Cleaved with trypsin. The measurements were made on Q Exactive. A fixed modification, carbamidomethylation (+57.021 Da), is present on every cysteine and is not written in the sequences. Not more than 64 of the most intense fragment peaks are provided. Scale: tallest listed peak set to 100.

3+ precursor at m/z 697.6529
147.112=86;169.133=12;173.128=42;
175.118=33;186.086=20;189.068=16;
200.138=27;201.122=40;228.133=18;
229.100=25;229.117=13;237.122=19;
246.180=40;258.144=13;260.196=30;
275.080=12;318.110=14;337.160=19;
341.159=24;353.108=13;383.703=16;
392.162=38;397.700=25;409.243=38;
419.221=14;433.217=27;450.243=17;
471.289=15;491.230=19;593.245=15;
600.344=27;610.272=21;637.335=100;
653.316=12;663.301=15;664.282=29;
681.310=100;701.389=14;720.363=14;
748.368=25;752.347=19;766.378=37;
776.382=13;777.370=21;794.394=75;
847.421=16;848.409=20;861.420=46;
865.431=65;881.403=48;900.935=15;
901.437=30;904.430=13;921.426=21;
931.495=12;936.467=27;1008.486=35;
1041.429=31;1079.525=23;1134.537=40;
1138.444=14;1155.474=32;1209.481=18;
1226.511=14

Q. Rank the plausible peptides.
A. QAHLCALAANCDEPMYVK
Estimated probability: 99%

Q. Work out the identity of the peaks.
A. y1 (147.112); y2 (246.180); y3 (409.243); y5 (637.335); y6 (766.378); y7 (881.403); y8 (1041.429); y9 (1155.474); y10 (1226.511); b3 (337.160); b4 (450.243); b5 (610.272); b6 (681.310); b6++ (341.159); b7 (794.394); b7++ (397.700); b8 (865.431); b8++ (433.217); b9 (936.467); y6-H2O (748.368); y9-NH3 (1138.444); y10-NH3 (1209.481); b5-NH3 (593.245); b6-H2O (663.301); b6-NH3 (664.282); b7-H2O (776.382); b7-NH3 (777.370); b8-H2O (847.421); b8-NH3 (848.409); a6 (653.316); AN internal (186.086); PM internal (229.100); NC internal (275.080); PMY internal (392.162); PMYV internal (491.230)

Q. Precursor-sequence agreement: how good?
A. The calculated m/z is 697.6534, so the error is -0.7 ppm.

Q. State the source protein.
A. 40S ribosomal protein S12 (RPS12, A0A671VSQ1), residues 45 to 62.